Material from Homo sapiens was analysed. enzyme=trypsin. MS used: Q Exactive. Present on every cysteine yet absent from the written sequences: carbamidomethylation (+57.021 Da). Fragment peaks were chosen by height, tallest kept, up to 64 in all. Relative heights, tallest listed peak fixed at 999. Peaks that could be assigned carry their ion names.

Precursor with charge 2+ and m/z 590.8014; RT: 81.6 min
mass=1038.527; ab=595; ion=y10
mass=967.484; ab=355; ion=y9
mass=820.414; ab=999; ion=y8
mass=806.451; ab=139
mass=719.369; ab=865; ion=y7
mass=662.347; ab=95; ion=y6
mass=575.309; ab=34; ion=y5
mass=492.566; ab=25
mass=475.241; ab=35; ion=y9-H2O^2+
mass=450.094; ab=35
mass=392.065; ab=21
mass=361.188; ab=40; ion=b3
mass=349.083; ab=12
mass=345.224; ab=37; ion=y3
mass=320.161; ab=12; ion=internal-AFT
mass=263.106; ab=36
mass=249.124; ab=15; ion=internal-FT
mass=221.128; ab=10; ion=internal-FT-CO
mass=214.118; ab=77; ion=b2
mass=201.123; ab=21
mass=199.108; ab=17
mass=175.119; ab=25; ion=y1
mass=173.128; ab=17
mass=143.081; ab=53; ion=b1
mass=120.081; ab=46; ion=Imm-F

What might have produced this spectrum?
(carb)-VAFTGSTEIGR (probable)

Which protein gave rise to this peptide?
Aldehyde dehydrogenase, mitochondrial (ALDH2, P05091), residues 258 to 268.

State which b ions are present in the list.
b1, b2 and b3.

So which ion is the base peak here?
m/z 820.414 is y8: the last 8 residues (TGSTEIGR), charge 1+.